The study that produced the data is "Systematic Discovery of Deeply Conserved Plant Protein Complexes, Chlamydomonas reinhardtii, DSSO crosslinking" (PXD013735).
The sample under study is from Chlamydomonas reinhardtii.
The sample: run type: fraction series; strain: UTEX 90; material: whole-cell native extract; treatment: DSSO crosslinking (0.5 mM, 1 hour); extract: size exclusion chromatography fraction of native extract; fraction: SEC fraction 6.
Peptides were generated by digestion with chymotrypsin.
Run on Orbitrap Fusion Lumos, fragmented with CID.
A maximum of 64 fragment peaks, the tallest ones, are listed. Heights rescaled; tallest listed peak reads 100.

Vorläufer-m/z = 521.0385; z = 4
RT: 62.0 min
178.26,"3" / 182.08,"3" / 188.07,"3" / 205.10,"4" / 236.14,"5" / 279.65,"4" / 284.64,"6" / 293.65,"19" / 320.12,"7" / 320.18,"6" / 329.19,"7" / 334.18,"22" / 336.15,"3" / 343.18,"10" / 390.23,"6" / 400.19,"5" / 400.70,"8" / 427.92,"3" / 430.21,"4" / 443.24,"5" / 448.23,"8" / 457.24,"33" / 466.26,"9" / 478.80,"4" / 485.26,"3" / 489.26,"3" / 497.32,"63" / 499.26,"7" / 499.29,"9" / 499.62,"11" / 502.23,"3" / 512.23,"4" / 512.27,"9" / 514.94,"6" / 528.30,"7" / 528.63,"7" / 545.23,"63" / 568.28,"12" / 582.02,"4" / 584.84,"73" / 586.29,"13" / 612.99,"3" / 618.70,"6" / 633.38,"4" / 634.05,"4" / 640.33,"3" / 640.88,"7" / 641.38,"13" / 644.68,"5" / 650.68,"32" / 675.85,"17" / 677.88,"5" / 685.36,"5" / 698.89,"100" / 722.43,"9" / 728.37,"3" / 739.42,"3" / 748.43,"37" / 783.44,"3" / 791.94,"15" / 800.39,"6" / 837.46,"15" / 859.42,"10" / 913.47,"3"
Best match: DRQVSVDLPDQKGRLEIL - 99%
Molecular formula: C89H153N27O30 | Calculated mass: 2080.1277 Da | Precursor error: -1.3 ppm | Cleavages seen: 9 of 17 | Taxon: Chlamydomonas reinhardtii | Observed mass: 2080.125 Da | Order not fixed by the main ion series: D1-Q3, P9-D10, Q11-E16
Assignments:
y8++ 478.80
y10++ 584.84
y10+++ 390.23
y11++ 641.38
y11+++ 427.92
y12++ 698.89
y12+++ 466.26
y13++ 748.43
y13+++ 499.29
y14++ 791.94
y14+++ 528.30
b3+ 400.19
b4+ 499.26
b5+ 586.29
b5++ 293.65
b6+ 685.36
b6++ 343.18
b7+ 800.39
b7++ 400.70
b8+ 913.47
b8++ 457.24
b16+++ 612.99
b17+++ 650.68
y13-H2O++ 739.42
b5-H2O+ 568.28
b5-H2O++ 284.64
b6-H2O++ 334.18
b8-H2O++ 448.23
y13+++ iso1 499.62
y14+++ iso1 528.63